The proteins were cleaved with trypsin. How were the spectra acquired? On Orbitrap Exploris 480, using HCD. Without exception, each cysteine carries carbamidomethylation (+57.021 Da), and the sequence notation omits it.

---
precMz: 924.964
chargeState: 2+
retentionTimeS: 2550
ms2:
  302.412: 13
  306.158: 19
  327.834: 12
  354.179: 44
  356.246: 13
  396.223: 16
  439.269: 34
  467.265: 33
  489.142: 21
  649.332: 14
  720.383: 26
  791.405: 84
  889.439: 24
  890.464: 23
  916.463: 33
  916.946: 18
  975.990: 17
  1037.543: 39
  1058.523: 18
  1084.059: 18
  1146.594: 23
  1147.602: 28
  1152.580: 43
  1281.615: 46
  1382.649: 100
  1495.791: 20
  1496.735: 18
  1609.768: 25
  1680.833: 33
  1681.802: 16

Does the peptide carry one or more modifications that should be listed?
No.

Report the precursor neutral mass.
That works out to 1847.913 Da: (m/z − 1.00728) × 2.

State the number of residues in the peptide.
A total of 17 residues.

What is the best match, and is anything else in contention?
APANLTEDFVAALTEMR (99%)

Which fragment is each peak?
1382.65,y12+
791.41,y7+
1281.62,y11+
354.18,b4+
1152.58,y10+
1037.54,y9+
439.27,a5+
467.27,b5+
1680.83,y15+
916.46,precursor-NH3++
720.38,y6+
1609.77,y14+
889.44,y16++
890.46,y8+
306.16,y2+
1058.52,b10+
396.22,internal PANL
649.33,y5+

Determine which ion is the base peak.
m/z 1382.649 is labelled y12+, which refers to the last 12 residues (TEDFVAALTEMR), charge 1+.

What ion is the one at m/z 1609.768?
The signal at m/z 1609.768 is annotated y14+: the last 14 residues (NLTEDFVAALTEMR), charge 1+.